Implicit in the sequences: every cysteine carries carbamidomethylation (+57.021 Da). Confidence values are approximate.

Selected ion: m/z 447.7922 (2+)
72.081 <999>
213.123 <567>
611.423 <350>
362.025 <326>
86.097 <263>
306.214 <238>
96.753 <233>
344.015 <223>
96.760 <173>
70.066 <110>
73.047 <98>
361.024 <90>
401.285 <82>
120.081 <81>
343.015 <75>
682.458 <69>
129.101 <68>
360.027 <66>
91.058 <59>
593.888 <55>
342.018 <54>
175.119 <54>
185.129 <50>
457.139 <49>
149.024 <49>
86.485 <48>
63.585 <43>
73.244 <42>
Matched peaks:
y1 +R	175.12
y3 +LL	401.29
y5 +PI	611.42
y5 2+	306.21
y6 +A	682.46
b2 +[Acetyl]-AV	213.12
a2	185.13
imm P	70.07
imm V	72.08
imm L/I	86.10
Suggested sequence: [Acetyl]-AVAPILLR
Assignment confidence: 99%
Elemental formula: C42H75N11O10
Calculated mass: 893.5698 Da
Explained intensity: 60%
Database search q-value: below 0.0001
Protein: 3'(2'),5'-bisphosphate nucleotidase 1 (TRIADDRAFT_59822, B3S6J0)
Precursor neutral mass: 893.570 Da

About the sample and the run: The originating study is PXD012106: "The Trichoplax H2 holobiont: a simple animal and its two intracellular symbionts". Species: Trichoplax sp. H2. Sample details: material: whole animals. The proteins were cleaved with trypsin. MS2 spectra: HCD, acquired on Q Exactive.